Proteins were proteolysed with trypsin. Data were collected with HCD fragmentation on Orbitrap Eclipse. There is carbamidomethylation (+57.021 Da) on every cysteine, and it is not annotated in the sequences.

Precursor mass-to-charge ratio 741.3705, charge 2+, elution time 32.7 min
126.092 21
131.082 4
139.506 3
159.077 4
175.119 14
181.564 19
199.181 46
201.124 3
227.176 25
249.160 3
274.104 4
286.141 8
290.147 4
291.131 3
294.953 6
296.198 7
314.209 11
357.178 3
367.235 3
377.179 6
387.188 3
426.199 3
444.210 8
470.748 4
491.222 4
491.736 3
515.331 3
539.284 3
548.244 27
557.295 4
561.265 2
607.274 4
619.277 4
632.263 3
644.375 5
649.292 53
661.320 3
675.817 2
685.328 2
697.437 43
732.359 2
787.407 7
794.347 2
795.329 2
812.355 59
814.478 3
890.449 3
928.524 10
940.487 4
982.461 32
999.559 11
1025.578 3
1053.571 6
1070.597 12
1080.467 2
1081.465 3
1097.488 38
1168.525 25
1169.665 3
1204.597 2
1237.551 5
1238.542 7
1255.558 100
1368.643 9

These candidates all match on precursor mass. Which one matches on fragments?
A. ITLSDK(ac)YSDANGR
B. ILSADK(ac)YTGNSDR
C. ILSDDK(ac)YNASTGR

B, namely ILSADK(ac)YTGNSDR. b and y ions matched to peaks: 3 for A, 15 for B and 6 for C.

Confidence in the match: 0.99
Peak annotations: imm K(ac)-NH3 = 126.092, int SA-CO = 131.082, int SA = 159.077, y1 = 175.119, a2 = 199.181, int LS = 201.124, b2 = 227.176, int SAD = 274.104, int DK(ac) = 286.141, y2 = 290.147, b3-H2O = 296.198, b3 = 314.209, int ADK(ac) = 357.178, b4-H2O = 367.235, y3 = 377.179, int LSAD = 387.188, int SADK(ac) = 444.210, y4 = 491.222, y8++ = 491.736, y5 = 548.244, y11-H2O++ = 619.277, y6-NH3 = 632.263, y6 = 649.292, y12-H2O++ = 675.817, prec-H2O++ = 732.359, y7-H2O = 794.347, y7-NH3 = 795.329, y7 = 812.355, y8 = 982.461, y9-NH3 = 1080.467, y9-NH3 isotope = 1081.465, y9 = 1097.488, y10 = 1168.525, y11-H2O = 1237.551, y11-NH3 = 1238.542, y11 = 1255.558, y12 = 1368.643